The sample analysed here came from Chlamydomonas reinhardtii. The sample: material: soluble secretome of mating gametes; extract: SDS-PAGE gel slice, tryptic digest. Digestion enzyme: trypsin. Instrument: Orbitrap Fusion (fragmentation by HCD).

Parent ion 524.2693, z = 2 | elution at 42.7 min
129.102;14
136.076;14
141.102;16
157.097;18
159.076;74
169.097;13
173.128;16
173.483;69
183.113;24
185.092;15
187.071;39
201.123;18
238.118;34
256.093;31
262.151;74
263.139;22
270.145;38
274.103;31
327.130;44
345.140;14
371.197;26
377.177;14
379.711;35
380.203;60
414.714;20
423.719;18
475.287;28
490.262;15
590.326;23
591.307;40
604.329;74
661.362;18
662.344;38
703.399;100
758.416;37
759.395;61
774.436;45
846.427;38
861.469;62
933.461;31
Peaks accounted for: 475.287 [y4], 604.329 [y5], 703.399 [y6], 774.436 [y7], 861.469 [y8], 187.071 [b2], 274.103 [b3], 345.140 [b4], 129.102 [y1-H2O], 256.093 [b3-H2O], 327.130 [b4-H2O], 159.076 [a2]
Match: DASAVESQLK
Confidence: very high
Intensity explained: 40%; Bonds covered: 5 of 9; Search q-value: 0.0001; Taxon: Chlamydomonas reinhardtii; Precursor neutral mass: 1046.524 Da